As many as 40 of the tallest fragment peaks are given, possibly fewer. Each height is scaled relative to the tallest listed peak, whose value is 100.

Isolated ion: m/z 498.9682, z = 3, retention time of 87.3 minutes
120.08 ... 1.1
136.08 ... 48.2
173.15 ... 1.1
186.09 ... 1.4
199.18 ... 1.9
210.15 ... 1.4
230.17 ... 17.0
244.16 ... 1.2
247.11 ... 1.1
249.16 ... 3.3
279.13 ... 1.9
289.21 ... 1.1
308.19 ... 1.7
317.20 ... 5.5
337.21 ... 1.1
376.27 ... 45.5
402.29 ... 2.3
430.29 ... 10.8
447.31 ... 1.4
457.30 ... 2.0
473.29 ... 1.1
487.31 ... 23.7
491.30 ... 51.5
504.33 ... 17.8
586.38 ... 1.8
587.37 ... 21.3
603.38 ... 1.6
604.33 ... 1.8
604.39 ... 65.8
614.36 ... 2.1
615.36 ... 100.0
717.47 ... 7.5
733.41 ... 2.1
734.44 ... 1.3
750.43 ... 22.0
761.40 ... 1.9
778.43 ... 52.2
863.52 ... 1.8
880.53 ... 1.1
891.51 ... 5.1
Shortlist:
1) [TMT6plex]-SLGQYILDK[TMT6plex], probability 0.99
Chemical formula: C63[13C]8H117N13[15N]2O19 | Bond coverage: 8 of 8 | Taxon: Drosophila melanogaster | Order not fixed by the main ion series: none
Explained peaks: imm(Y) (136.08), internal-GQ (186.09), intact tag (230.17), a1 (289.21), b1 (317.20), y1 (376.27), a2 (402.29), b2 (430.29), y2-H2O (473.29), b3 (487.31), y2 (491.30), y3-H2O (586.38), a4 (587.37), y3 (604.39), b4 (615.36), y4 (717.47), a5 (750.43), b5-NH3 (761.40), b5 (778.43), a6 (863.52), y5 (880.53), b6 (891.51)

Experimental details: Sample organism: Drosophila melanogaster. Recorded for this sample: run type: fraction series; strain: w1118; material: thorax (skeletal muscle), male; mixed conditions: age 1 week and 8 weeks; fraction: 3. Cleavage enzyme: trypsin. Fragmentation: HCD; instrument: Orbitrap Fusion.